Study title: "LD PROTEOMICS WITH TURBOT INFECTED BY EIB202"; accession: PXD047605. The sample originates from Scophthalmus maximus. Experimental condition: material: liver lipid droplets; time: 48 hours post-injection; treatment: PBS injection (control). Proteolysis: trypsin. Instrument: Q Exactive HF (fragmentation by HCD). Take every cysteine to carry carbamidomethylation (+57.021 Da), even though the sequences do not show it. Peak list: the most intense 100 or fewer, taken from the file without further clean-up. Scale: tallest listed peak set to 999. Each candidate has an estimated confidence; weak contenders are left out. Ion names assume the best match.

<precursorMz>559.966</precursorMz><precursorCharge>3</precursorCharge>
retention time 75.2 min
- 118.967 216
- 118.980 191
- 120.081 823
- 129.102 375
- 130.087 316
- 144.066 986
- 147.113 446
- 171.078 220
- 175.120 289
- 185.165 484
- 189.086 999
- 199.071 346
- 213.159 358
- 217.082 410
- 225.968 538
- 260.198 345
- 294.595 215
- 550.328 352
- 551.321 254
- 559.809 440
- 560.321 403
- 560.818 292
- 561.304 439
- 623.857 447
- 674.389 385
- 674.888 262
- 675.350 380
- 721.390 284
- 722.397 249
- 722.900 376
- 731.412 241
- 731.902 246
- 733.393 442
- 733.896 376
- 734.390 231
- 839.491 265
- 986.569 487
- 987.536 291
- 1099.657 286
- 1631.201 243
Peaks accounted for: imm F = 120.081 | y_1-H2O = 129.102 | y_1-NH3 = 130.087 | y_1 = 147.113 | a_2 = 189.086 | b_2-H2O = 199.071 | b_2 = 217.082 | y_2 = 260.198 | y_9 2+ = 550.328 | y_10 2+ = 623.857 | y_11 2+ = 674.389 | y_11 2+ isotope = 674.888 | y_12-NH3 2+ = 722.900 | y_12 2+ = 731.412 | y_7 = 839.491 | y_8 = 986.569 | y_9 = 1099.657
Best hit: DTNTFLFDHLLTLK
Confidence: 0.99
Modifications: none
Formula: C78H120N18O23
Calculated mass: 1676.8774 Da
Intensity explained: 47%
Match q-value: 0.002
Neutral mass: 1676.876 Da